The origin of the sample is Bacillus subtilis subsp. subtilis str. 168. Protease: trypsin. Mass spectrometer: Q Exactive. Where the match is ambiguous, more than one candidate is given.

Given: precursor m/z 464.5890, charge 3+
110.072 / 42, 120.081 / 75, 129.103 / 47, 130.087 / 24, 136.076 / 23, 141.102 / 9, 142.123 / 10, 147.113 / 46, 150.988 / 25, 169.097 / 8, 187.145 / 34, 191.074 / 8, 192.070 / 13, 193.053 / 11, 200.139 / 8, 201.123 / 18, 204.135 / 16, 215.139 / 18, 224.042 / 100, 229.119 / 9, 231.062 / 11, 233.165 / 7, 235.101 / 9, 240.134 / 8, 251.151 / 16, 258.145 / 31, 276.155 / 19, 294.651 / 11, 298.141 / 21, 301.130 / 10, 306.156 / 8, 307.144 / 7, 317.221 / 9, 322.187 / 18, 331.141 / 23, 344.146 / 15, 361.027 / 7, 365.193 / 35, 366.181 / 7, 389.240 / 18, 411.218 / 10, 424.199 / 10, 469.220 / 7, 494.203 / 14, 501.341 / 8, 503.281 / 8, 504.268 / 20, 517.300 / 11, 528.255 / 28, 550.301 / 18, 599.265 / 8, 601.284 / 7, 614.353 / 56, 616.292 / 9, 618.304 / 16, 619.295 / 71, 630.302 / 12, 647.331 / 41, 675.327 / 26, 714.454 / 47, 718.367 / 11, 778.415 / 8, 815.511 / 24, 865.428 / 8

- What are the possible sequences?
  1. IAHIDIDPAEIGK - very strong

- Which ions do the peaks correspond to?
  110.072 is immonium H | 129.103 is y1-H2O | 130.087 is y1-NH3 | 147.113 is y1 | 204.135 is y2 | 298.141 is internal PAE | 317.221 is y3 | 322.187 is b3 | 344.146 is internal DID | 365.193 is y7 2+ | 366.181 is internal HID | 517.300 is y5 | 550.301 is b5 | 614.353 is y6 | 778.415 is b7